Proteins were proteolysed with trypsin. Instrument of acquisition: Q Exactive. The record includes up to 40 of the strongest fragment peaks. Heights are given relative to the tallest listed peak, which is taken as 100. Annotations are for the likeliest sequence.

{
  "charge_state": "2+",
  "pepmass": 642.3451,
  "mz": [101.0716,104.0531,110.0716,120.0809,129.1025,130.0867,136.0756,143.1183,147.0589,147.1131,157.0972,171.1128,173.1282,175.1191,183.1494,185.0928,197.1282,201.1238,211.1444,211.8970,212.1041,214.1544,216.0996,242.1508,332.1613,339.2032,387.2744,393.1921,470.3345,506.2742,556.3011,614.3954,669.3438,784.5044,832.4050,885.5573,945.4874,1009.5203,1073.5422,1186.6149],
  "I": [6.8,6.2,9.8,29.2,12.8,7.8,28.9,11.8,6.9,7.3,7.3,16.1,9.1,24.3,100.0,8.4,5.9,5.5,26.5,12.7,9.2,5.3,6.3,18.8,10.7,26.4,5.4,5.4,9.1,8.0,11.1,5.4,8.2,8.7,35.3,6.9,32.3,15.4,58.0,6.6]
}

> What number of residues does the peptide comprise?
Residues: 10.

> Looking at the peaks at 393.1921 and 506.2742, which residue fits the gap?
Gap: 113.0821 | Match: leucine or isoleucine (L/I) | Residue mass: 113.0841

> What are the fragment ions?
m/z 175.1191: y1
m/z 393.1921: y3
m/z 506.2742: y4
m/z 669.3438: y5
m/z 832.4050: y6
m/z 945.4874: y7
m/z 1073.5422: y8
m/z 211.1444: b2
m/z 339.2032: b3
m/z 183.1494: a2
m/z 214.1544: internal-IQ-28
m/z 242.1508: internal-IQ
m/z 101.0716: Imm-Q
m/z 104.0531: Imm-M
m/z 136.0756: Imm-Y

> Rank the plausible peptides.
PIQLYYLMSR
Conf.: very high